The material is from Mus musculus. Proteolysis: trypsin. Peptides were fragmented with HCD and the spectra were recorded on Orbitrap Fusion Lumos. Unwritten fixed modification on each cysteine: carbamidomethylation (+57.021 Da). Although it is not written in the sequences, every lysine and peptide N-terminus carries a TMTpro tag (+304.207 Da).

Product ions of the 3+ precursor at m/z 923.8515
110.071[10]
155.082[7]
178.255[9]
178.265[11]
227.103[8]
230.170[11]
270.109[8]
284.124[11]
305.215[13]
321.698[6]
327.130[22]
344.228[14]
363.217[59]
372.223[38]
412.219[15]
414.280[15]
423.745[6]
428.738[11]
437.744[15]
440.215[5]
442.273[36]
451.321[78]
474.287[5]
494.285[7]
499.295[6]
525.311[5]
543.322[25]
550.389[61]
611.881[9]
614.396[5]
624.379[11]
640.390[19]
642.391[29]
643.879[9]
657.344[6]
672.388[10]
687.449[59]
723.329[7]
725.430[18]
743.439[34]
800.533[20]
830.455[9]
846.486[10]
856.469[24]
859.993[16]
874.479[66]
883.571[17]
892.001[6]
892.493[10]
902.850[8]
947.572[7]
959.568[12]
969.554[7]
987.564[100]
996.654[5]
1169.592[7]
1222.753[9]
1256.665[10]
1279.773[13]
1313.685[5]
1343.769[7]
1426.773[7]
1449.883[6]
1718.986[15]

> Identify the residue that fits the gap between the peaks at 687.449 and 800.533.
A gap of 113.084 fits leucine or isoleucine (L/I), residue mass 113.084.

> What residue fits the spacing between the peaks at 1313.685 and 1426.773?
Gap of 113.088 observed, consistent with residue mass 113.084 for leucine or isoleucine (L/I).

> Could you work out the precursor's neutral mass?
From (m/z − 1.00728) × 3 we get 2768.533 Da.

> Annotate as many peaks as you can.
y1 +K (451.321) | y2 +V (550.389) | y3 +H (687.449) | y3^2 (344.228) | y4 +L (800.533) | y5 +M[+15.9949] (947.572) | y5^2 (474.287) | y8^2 +PEL (643.879) | y9 +G (1343.769) | y9^2 (672.388) | b1 +H (442.273) | b2 +T (543.322) | b3 +V (642.391) | b3^2 (321.698) | b4 +T (743.439) | b4^2 (372.223) | b5 +M (874.479) | b5^2 (437.744) | b6 +I (987.564) | b6^2 (494.285) | b9 +PGD (1256.665) | b10 +G (1313.685) | b10^2 (657.344) | b11 +I (1426.773) | y5-CH4SO (883.571) | y6-CH4SO (996.654) | y8-CH4SO (1222.753) | y8-CH4SO^2 (611.881) | y9-CH4SO (1279.773) | y9-CH4SO^2 (640.390) | y11-CH4SO (1449.883) | y14-CH4SO (1718.986) | b2-H2O (525.311) | b3-H2O (624.379) | b4-H2O (725.430) | b4-H2O^2 (363.217) | b5-H2O (856.469) | b5-H2O^2 (428.738) | b6-H2O (969.554) | a1 (414.280) | a3 (614.396) | a5 (846.486) | a6 (959.568) | internal PG (155.082) | internal PE (227.103) | internal PGD (270.109) | internal GPE (284.124) | internal PGDG (327.130) | internal PGDGI (440.215) | immonium H (110.071) | intact tag (305.215)

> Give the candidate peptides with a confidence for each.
{"HTVTMIPGDGIGPELM[+15.9949]LHVK": "secure"}